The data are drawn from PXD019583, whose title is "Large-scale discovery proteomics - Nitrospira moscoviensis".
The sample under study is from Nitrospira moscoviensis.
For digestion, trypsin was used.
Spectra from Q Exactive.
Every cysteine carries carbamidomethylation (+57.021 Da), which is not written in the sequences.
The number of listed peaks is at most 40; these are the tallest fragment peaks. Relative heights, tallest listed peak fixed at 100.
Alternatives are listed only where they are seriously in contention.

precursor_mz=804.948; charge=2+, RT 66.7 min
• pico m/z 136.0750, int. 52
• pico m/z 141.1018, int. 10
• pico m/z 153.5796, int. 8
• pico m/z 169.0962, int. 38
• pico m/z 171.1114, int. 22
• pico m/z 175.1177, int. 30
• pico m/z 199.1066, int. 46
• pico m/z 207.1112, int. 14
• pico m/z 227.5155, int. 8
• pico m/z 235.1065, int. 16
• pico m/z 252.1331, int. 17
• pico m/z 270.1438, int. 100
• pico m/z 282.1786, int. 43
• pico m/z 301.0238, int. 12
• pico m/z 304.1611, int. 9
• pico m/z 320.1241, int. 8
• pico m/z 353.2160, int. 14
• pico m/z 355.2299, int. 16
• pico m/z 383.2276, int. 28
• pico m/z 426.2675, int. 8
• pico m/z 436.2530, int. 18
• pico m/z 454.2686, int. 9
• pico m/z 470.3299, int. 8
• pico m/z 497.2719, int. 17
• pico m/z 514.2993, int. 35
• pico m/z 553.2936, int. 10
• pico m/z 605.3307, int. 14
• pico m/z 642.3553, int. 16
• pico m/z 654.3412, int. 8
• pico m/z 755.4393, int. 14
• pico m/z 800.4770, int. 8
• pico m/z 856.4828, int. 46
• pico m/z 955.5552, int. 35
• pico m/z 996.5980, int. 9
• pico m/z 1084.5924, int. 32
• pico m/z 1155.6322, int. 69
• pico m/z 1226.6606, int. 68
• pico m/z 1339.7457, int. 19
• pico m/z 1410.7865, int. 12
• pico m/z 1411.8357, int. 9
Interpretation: TPALAAEVTLQPIER
Estimated probability: 99%
Modified residues: none
Calculated monoisotopic mass: 1607.8883 Da
Explained intensity: 84%
Backbone bonds with an ion: 12 of 14
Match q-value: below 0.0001
Protein: Uroporphyrinogen decarboxylase (hemE, A0A0K2G989)
Protein positions: 47-61
Peak assignments: 175.12 y1, 304.16 y2, 514.30 y4, 642.36 y5, 755.44 y6, 856.48 y7, 955.56 y8, 1084.59 y9, 1155.63 y10, 1226.66 y11, 1339.75 y12, 1410.79 y13, 199.11 b2, 270.14 b3, 383.23 b4, 454.27 b5, 654.34 b7, 497.27 y4-NH3, 605.33 y11-NH3^2, 252.13 b3-H2O, 436.25 b5-H2O, 171.11 a2, 355.23 a4, 426.27 a5, 141.10 int. PA-CO, 169.10 int. PA, 282.18 int. PAL, 353.22 int. PALA, 553.29 int. PALAAE